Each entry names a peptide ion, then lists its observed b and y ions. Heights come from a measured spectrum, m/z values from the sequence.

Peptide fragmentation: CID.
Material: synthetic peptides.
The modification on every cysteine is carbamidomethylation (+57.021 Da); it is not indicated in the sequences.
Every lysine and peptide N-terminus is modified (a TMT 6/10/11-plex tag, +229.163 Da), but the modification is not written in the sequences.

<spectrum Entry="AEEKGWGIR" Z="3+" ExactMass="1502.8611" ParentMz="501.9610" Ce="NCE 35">
<mz>175.119 288.203 301.207 345.224 430.250 458.779 473.295 487.290 531.304 537.817 559.292 580.329 588.325 602.338 608.840 665.382</mz>
<RelativeIntensity>210 70 50 40 160 120 370 200 40 290 140 330 60 170 999 839</RelativeIntensity>
<annotation>"y1" "y2" "b1" "y3" "b2" "b4^2" "y6^2" "b5^2" "y4" "y7^2" "b3" "b6^2" "y5" "y8^2" "b7^2" "b8^2"</annotation>
</spectrum>

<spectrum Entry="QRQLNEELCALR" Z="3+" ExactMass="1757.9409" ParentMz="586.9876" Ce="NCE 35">
<mz>175.119 257.669 288.203 316.681 321.698 358.229 359.240 378.240 435.261 445.724 499.783 502.745 514.330 519.271 559.287 564.304 620.846 632.355 642.388 700.861 701.367 736.380 755.473 761.397 792.922 869.515 890.440 998.558 1004.483 1117.567 1127.601 1240.685 1245.626</mz>
<RelativeIntensity>183 133 67 33 117 100 150 117 366 17 816 83 150 466 117 733 483 633 83 999 549 899 100 433 816 33 200 50 150 50 33 33 67</RelativeIntensity>
<annotation>"y1" "b2^2" "y2" "y5^2" "b3^2" "b1" "y3" "b4^2" "b5^2" "y7^2" "b6^2" "y8^2" "b2" "y4" "y9^2" "b7^2" "b8^2" "y5" "b3" "b9^2" "y11^2" "b10^2" "b4" "y6" "b11^2" "b5" "y7" "b6" "y8" "y9" "b7" "b8" "y10"</annotation>
</spectrum>

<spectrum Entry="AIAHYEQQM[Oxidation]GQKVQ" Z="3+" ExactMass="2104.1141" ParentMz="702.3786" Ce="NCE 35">
<mz>301.207 311.697 393.229 394.745 414.291 457.750 468.263 485.328 521.780 532.292 585.809 596.321 603.403 622.387 659.327 660.843 687.837 731.461 742.374 751.867 785.451 788.483 810.904 914.493 930.496 935.518 980.030 1042.552 1063.577 1170.610 1191.635 1320.678</mz>
<RelativeIntensity>48 167 119 24 48 309 71 119 262 119 999 143 285 428 714 214 405 71 119 238 119 476 24 262 119 167 24 95 71 48 24 24</RelativeIntensity>
<annotation>"b1" "b4^2" "b5^2" "y5^2" "b2" "b6^2" "y6^2" "b3" "b7^2" "y7^2" "b8^2" "y8^2" "y3" "b4" "b9^2" "y9^2" "b10^2" "y4" "y10^2" "b11^2" "b5" "y5" "y11^2" "b6" "b12^2" "y6" "b13^2" "b7" "y7" "b8" "y8" "y9"</annotation>
</spectrum>

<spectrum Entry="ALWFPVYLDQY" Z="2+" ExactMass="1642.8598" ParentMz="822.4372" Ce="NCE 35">
<mz>301.207 310.140 414.291 425.167 538.251 600.371 701.314 747.439 800.383 844.492 897.435 943.560 1044.504 1106.624 1219.708 1230.583 1334.735</mz>
<RelativeIntensity>63 143 111 143 270 539 698 999 143 16 523 539 206 238 111 16 48</RelativeIntensity>
<annotation>"b1" "y2" "b2" "y3" "y4" "b3" "y5" "b4" "y6" "b5" "y7" "b6" "y8" "b7" "b8" "y9" "b9"</annotation>
</spectrum>

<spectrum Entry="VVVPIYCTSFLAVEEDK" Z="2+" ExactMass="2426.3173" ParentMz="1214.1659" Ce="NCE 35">
<mz>376.276 428.307 491.303 527.375 620.345 624.428 737.512 749.388 848.456 900.576 919.493 950.982 1000.516 1032.578 1060.606 1161.654 1179.646 1248.686 1266.678 1367.726 1395.754 1508.839 1527.756 1579.876 1678.944 1690.820 1803.904 1807.987 1900.956 1937.029 2000.025</mz>
<RelativeIntensity>130 390 60 679 100 30 120 170 140 100 230 20 20 170 50 60 90 30 120 110 40 110 180 70 70 170 30 30 999 20 100</RelativeIntensity>
<annotation>"y1" "b2" "y2" "b3" "y3" "b4" "b5" "y4" "y5" "b6" "y6" "y14^2" "y15^2" "y7" "b7" "b8" "y8" "b9" "y9" "y10" "b10" "b11" "y11" "b12" "b13" "y12" "y13" "b14" "y14" "b15" "y15"</annotation>
</spectrum>

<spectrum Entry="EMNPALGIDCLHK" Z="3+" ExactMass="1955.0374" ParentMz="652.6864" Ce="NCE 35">
<mz>257.171 313.713 359.213 376.276 393.728 451.242 490.253 507.784 513.335 536.295 592.837 604.296 626.419 628.355 676.882 701.349 733.903 772.386 786.449 790.892 799.423 885.470 901.476 942.492 1014.560 1055.576 1071.582 1170.603 1184.666 1330.633 1352.756 1443.717</mz>
<RelativeIntensity>180 70 90 999 230 200 110 100 879 200 190 509 270 70 100 50 70 519 220 430 330 410 639 440 60 180 160 190 60 80 30 110</RelativeIntensity>
<annotation>"y2^2" "y3^2" "b1" "y1" "y4^2" "y5^2" "b2" "y6^2" "y2" "y7^2" "y8^2" "b3" "y3" "y9^2" "y10^2" "b4" "y11^2" "b5" "y4" "b12^2" "y12^2" "b6" "y5" "b7" "y6" "b8" "y7" "b9" "y8" "b10" "y10" "b11"</annotation>
</spectrum>

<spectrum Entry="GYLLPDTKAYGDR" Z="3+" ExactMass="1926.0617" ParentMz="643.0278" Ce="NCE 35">
<mz>287.192 450.255 510.231 520.290 563.339 577.804 581.268 626.330 673.908 676.423 682.872 709.426 739.414 790.958 819.469 820.946 876.982 888.503 1039.573 1251.653</mz>
<RelativeIntensity>20 60 20 999 150 10 20 130 60 200 40 70 50 100 30 30 599 400 10 30</RelativeIntensity>
<annotation>"b1" "b2" "y4" "y7^2" "b3" "y8^2" "y5" "y9^2" "b8^2" "b4" "y10^2" "b9^2" "y11^2" "b10^2" "b11^2" "y12^2" "b12^2" "b6" "y7" "y9"</annotation>
</spectrum>

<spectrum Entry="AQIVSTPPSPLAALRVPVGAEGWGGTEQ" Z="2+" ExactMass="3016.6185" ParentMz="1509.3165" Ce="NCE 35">
<mz>429.266 491.210 542.350 641.418 677.289 728.450 734.310 829.498 863.353 866.520 916.054 926.551 934.390 964.580 991.412 998.018 1014.114 1023.604 1042.625 1046.545 1078.144 1090.480 1095.071 1110.636 1142.665 1145.595 1171.176 1187.533 1189.111 1207.688 1238.645 1264.215 1286.601 1292.726 1295.187 1320.772 1359.216 1371.761 1391.810 1436.282 1442.702 1462.847 1555.786 1575.931 1626.823 1697.861 1732.032 1810.945 1831.100 1907.997 1928.153 1995.029</mz>
<RelativeIntensity>130 10 310 430 20 280 60 729 40 30 20 30 20 10 60 20 50 20 50 20 40 40 110 100 380 20 110 330 100 30 30 150 100 180 20 110 20 50 100 999 130 110 110 70 100 130 140 10 430 180 20 170</RelativeIntensity>
<annotation>"b2" "y5" "b3" "b4" "y6" "b5" "y7" "b6" "y8" "b15^2" "b16^2" "b7" "y9" "b17^2" "y10" "y20^2" "b18^2" "b8" "b19^2" "y21^2" "b20^2" "y11" "y22^2" "b9" "b21^2" "y23^2" "b22^2" "y12" "y24^2" "b10" "y25^2" "b23^2" "y13" "b24^2" "y26^2" "b11" "y27^2" "b26^2" "b12" "b27^2" "y14" "b13" "y15" "b14" "y16" "y17" "b15" "y18" "b16" "y19" "b17" "y20"</annotation>
</spectrum>